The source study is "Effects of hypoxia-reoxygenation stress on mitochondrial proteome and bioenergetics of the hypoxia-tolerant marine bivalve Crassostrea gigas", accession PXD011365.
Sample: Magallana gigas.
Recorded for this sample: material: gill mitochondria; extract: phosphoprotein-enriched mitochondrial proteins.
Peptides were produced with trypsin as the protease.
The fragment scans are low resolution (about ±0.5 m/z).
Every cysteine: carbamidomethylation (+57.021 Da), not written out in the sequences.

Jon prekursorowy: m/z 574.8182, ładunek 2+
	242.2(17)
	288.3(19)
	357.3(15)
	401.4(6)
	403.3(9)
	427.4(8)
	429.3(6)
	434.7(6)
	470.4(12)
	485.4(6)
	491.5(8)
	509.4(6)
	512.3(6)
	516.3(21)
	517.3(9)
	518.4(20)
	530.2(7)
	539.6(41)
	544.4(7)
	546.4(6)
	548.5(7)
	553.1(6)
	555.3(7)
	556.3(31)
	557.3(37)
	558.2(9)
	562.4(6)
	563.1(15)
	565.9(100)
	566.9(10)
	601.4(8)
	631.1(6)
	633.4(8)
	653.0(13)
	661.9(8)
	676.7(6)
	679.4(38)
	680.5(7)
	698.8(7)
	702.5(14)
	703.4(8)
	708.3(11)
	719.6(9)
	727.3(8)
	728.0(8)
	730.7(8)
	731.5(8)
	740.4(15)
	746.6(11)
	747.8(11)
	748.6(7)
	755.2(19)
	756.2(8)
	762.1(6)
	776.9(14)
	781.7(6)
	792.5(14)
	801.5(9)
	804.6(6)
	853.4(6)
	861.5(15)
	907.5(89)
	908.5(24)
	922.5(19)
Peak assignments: 288.3 y2; 403.3 y3; 516.3 y4; 679.4 y5; 792.5 y6; 907.5 y7; 518.4 y8++; 242.2 b2; 357.3 b3; 470.4 b4; 633.4 b5; 861.5 b7; 565.9 p-H2O++; 517.3 y4 isotope; 680.5 y5 isotope; 908.5 y7 isotope
First choice: IQDLYIDLR - high, 99%
Mods: none; Matched intensity: 46%; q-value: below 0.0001; Measured neutral mass: 1147.622 Da